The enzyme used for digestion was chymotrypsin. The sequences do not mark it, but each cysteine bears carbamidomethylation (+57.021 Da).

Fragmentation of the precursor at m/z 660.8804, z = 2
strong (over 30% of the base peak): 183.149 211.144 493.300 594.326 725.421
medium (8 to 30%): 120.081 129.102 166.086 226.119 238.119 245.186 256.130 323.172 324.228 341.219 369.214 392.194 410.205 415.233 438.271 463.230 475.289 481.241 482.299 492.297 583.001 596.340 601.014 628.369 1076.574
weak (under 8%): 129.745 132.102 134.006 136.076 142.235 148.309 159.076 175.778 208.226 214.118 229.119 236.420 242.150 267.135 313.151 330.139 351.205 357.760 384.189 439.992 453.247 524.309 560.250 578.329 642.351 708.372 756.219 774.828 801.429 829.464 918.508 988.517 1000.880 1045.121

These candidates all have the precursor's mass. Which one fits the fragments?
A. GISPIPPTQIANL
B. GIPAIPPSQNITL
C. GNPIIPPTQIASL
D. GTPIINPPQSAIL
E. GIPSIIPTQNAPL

GTPIINPPQSAIL, option D.

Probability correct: 0.99
Fragment assignments: y1 +L at 132.10, y2 +I at 245.19, y6 at 628.37, y7 +P at 725.42, b2 +GT at 159.08, b3 +P at 256.13, b4 +I at 369.21, b5 +I at 482.30, b6 +N at 596.34, b9 +PPQ at 918.51, b11 +SA at 1076.57, b3-H2O at 238.12, b4-H2O at 351.21, b6-H2O at 578.33, b10-NH3 at 988.52, a4 at 341.22, internal PQS at 313.15, internal PPQ at 323.17, internal PII at 324.23, internal PQSA at 384.19, internal PPQS at 410.21, internal PIIN at 438.27, internal PPQSA at 481.24, internal PPQSAI at 594.33